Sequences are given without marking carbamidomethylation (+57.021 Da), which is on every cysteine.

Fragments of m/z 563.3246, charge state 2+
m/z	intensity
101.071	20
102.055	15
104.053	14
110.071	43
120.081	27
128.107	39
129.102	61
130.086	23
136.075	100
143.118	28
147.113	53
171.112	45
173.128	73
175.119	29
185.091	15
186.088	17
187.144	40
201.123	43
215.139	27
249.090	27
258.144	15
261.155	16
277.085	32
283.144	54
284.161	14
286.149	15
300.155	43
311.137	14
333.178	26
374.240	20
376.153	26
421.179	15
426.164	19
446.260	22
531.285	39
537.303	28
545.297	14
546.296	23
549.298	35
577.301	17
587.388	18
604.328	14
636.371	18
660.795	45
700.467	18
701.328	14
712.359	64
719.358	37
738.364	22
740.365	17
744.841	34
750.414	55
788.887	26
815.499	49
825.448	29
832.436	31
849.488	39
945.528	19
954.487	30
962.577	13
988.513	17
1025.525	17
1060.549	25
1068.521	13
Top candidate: YFDIAIQKK
Estimated confidence: 0.90
Next best: n/a
PTMs: none
Monoisotopic mass: 1124.6230 Da
Precursor mass error: +10.3 ppm
Intensity explained: 28%
Bond coverage: 5 of 8
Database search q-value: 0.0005
Precursor neutral mass: 1124.635 Da
Order taken from the database: A5-K8
Fragment assignments:
* 101.07 = imm(Q)
* 120.08 = imm(F)
* 129.10 = y1-18
* 130.09 = y1-17
* 136.08 = imm(Y)
* 147.11 = y1
* 283.14 = a2
* 300.16 = int. DIA
* 311.14 = b2
* 426.16 = b3
* 587.39 = y5
* 700.47 = y6
* 815.50 = y7
* 945.53 = y8-17
* 962.58 = y8
Apparently also in the isolation window: M[Oxidation]EVNVYNIK (2+, m/z 563.28): b2 277.09, y3 374.24, b3 376.15, y4 537.30, y5 636.37, y6 750.41, y7 849.49

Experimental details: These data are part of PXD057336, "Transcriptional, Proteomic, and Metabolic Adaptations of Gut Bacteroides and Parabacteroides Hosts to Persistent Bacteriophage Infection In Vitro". Enzyme used for proteolysis: trypsin. Peptides were fragmented with HCD and the spectra were recorded on Orbitrap Exploris 480.